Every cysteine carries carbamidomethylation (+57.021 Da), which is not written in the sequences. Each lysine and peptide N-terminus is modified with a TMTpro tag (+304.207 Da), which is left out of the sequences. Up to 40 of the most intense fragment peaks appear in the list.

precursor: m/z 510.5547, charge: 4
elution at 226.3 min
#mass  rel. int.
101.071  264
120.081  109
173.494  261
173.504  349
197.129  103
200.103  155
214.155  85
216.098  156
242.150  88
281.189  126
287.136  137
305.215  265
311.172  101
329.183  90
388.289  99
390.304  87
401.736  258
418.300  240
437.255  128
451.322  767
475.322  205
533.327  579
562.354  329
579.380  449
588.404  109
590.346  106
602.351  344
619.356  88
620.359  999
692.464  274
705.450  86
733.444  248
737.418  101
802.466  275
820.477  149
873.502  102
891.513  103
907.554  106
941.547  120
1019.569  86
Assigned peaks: 451.32 y1, 579.38 y2, 692.46 y3, 907.55 y5, 418.30 b1, 533.33 b2, 620.36 b3, 733.44 b4, 820.48 b5, 891.51 b6, 1019.57 b7, 562.35 y2-NH3, 602.35 b3-H2O, 802.47 b5-H2O, 873.50 b6-H2O, 390.30 a1, 705.45 a4, 200.10 int AQ, 214.16 int QL-CO, 216.10 int SQ, 242.15 int QL, 287.14 int SAQ, 311.17 int QLS-H2O, 329.18 int QLS, 101.07 immonium Q, 305.22 cleaved tag
Top hit: IDSLSAQLSQLQK
Conf.: secure, 99%
PTMs: only the fixed ones
Monoisotopic mass: 2038.1920 Da
Precursor error: -1.1 ppm
Explained intensity: 75%
Cleavages seen: 11 of 12
Residues whose order the peaks leave open: S9-Q10

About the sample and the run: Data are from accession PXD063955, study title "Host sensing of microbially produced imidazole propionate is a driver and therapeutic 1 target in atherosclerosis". The origin of the sample is Mus musculus. The digestion used trypsin. The mass spectrometer used was Orbitrap Fusion, with HCD as the fragmentation method.